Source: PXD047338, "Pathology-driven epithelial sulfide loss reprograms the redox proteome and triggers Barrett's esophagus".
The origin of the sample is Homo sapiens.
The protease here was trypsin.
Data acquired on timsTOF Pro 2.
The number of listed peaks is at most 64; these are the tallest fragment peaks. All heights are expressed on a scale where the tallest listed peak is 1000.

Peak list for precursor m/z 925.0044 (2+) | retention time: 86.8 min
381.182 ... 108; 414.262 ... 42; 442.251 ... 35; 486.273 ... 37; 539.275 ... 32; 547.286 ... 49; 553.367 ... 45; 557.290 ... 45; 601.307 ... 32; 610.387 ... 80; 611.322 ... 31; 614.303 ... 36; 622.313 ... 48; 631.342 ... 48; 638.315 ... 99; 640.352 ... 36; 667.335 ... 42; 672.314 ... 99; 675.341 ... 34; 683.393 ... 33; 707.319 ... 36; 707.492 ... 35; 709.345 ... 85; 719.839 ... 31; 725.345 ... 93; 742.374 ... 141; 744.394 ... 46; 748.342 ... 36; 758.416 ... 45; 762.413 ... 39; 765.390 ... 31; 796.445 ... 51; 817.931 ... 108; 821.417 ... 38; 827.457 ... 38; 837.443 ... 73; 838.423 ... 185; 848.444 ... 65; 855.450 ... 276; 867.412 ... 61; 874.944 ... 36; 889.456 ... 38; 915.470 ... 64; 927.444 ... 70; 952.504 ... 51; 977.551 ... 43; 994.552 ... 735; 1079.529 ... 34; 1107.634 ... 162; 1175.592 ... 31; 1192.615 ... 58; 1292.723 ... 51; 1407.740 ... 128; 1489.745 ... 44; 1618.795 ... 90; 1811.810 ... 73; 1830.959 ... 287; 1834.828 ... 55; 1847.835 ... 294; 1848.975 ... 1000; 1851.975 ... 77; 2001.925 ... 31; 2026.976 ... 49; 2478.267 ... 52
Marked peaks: 994.552 -> y9, 1107.634 -> y10 +L, 742.374 -> b7, 855.450 -> b8 +L, 725.345 -> b7-NH3, 837.443 -> b8-H2O, 838.423 -> b8-NH3, 827.457 -> a8
Proposed sequence: DIKGDNVLINTYSGVLK (confidence 0.60); else TLNINGQIPTGEGPPLVK as its M+1 isotope (confidence 0.15)
The fragments do not clearly separate these candidates.